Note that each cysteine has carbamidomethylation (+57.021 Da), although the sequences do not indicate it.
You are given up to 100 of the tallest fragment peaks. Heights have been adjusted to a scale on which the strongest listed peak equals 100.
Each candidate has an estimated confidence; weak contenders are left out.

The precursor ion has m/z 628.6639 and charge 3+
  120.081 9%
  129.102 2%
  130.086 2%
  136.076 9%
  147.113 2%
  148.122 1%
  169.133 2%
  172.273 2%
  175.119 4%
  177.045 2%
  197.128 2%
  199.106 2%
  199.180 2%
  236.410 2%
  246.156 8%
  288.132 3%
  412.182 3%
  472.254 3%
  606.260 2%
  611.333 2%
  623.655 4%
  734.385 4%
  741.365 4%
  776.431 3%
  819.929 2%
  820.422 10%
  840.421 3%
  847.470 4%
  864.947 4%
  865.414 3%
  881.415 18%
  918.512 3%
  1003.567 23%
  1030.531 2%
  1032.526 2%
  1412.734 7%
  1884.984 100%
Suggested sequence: RAFYVEDLYVRPEAR [very likely]
PTMs: none
Chemical formula: C86H130N24O24
Explained intensity: 32%
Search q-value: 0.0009
Residues the ladder does not order: R1-D7, L8-R11, P12-E13
Peak annotations: immonium F = 120.081, immonium Y = 136.076, y1 = 175.119, y2 = 246.156, y4 = 472.254, y5-NH3 = 611.333, b7 = 881.415, y8 = 1003.567, b11 = 1412.734

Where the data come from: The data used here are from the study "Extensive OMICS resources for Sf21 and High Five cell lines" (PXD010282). Species listed for the study: Spodoptera frugiperda and Trichoplusia ni. Proteogenomic resource study building genome assemblies and gene predictions for the insect cell lines Sf21 (Spodoptera frugiperda) and High Five (Trichoplusia ni). Deep proteomes of each cell line were acquired to validate predicted genes; there is no experimental treatment. The sample: strain: High Five; material: cells; extract: tryptic peptides, high pH reversed-phase prefractionated; method: MaxQuant Andromeda peak list, HCD FTMS. Protein cleavage by trypsin. The software merged each recognised isotope cluster into one peak at charge 1.